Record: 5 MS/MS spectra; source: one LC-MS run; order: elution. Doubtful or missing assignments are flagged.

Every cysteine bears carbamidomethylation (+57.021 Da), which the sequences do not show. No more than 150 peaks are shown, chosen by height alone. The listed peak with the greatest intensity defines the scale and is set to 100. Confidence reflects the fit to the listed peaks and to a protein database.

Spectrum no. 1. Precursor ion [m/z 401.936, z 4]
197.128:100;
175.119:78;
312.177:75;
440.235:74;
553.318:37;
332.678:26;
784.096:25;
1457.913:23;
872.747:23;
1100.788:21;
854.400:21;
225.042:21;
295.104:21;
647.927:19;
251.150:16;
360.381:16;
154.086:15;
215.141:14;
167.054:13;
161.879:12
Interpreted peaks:
- 175.119: y1 +R
- 312.177: y2 +H
- 440.235: y3 +Q
- 553.318: y4 +I
- 332.678: y5-H2O^2
- 215.141: a2
Peptide candidates:
- EIKM[+15.9949]ECDEIQHR via the M+1 peak 90%
Mods: oxidation on M4 | Explained intensity: 47%

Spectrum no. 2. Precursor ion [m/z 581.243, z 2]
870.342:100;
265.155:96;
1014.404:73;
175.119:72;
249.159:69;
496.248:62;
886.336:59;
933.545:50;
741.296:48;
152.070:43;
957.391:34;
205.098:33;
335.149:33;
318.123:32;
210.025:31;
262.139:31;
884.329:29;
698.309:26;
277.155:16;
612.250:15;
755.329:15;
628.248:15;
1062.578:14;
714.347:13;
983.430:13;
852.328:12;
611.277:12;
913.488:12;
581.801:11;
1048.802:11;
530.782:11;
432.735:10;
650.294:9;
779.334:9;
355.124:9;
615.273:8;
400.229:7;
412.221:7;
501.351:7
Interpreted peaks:
- 175.119: y1 +R
- 496.248: y4 +SSF
- 611.277: y5 +D
- 698.309: y6 +S
- 755.329: y7 +G
- 957.391: y9 +SS[+27.9949]
- 1014.404: y10 +G
- 205.098: b2 +FG
Peptide candidates:
- FGSS[+27.9949]GSDSSFR 85%
Mods: formylation on S4 | Explained intensity: 28%

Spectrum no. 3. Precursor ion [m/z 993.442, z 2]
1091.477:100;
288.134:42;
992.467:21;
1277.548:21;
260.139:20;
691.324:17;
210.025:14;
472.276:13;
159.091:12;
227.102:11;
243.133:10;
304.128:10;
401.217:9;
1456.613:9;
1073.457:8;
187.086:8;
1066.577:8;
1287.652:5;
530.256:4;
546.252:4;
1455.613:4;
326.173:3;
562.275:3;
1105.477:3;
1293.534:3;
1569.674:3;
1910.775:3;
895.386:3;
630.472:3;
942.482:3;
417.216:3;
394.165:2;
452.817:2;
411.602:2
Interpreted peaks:
- 562.275: y4
- 691.324: y5 +E
- 1091.477: y9
- 546.252: y9^2
- 1293.534: y10 +W[+15.9949]
- 1456.613: y11 +Y
- 288.134: b2 +TW
- 401.217: b3 +I
- 530.256: b4 +E
- 895.386: b6 +YW[+15.9949]
- 1073.457: y9-H2O
- 1277.548: b10-H2O
- 260.139: a2
- 243.133: internal-IE
- 159.091: Imm-W
Peptide candidates:
- TWIEYW[+15.9949]PTSDECNIR 60%

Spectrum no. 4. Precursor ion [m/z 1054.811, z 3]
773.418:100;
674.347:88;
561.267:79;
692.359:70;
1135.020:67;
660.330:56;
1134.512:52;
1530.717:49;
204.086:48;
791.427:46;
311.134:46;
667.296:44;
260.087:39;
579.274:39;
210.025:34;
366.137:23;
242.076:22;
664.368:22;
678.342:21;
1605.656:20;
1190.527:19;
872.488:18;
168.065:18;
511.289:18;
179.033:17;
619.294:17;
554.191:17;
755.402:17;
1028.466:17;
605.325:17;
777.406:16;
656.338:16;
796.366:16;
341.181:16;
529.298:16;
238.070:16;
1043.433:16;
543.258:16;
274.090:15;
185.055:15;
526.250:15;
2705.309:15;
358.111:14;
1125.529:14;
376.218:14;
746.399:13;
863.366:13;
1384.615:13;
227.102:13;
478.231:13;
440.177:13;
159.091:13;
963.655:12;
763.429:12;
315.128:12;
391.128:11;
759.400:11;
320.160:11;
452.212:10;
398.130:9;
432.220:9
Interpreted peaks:
- 376.218: y3 +TQK
- 605.325: y5 +QT
- 1043.433: y8 +YCD
- 1530.717: y12
- 1028.466: y16^2
- 1134.512: y18^2 +PD
- 260.087: b3 +DSG
- 391.128: b4 +M
- 554.191: b5 +Y
- 863.366: y7-NH3
- 185.055: b2-H2O
- 242.076: b3-H2O
- 1384.615: b23-H2O^2
- 1135.020: y18^2 M+1
Peptide candidates:
- DSGMYLVQPDSFYQPYKVYCDQTTQK via the M+1 peak 85%
Mods: only the fixed ones | Explained intensity: 23%

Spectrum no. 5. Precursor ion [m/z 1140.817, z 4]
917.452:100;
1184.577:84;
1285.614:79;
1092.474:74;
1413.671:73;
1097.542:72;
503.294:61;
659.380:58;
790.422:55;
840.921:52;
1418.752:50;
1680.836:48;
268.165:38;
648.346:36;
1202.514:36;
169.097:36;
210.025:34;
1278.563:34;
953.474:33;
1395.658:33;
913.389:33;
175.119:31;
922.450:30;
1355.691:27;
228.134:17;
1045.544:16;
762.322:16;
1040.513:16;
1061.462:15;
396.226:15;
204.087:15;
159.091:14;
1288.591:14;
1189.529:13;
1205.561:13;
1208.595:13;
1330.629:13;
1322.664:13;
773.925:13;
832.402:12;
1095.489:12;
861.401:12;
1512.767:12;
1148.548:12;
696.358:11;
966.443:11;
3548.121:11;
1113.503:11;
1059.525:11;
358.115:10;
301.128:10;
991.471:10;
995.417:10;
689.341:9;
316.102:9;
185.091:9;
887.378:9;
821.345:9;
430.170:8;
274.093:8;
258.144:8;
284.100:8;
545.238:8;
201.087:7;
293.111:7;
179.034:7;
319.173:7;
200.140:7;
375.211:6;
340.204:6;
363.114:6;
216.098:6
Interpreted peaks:
- 175.119: y1 +R
- 648.346: y5
- 917.452: y8 +PGD
- 1045.544: y9 +K
- 1208.595: y10 +Y
- 1418.752: y12 +PL
- 773.925: y13^2 +K
- 201.087: b2 +AE
- 762.322: b7
- 861.401: b8 +V
- 1061.462: b10 +AE
- 1189.529: b11 +Q
- 1288.591: b12 +V
- 1148.548: b21^2
- 1512.767: y26-NH3^2
Peptide candidates:
- AEFGGYHVAEQVVMVSFHSGYIFIQTDKPLYKPGDTVLCR via the M+1 peak 85%
- AEFGGYHVAEQVVMVSFHSGYIFIQ[+0.9840]TDKPLYKPGDTVLCR 5%
Mods: only the fixed ones | Explained intensity: 21%

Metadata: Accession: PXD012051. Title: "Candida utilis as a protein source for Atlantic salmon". The sample under study is from Salmo salar. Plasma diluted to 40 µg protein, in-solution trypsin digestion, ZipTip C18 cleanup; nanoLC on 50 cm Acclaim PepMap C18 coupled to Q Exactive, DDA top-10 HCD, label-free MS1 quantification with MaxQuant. Experimental condition: material: blood plasma. Proteins were proteolysed with trypsin. Spectra from Q Exactive.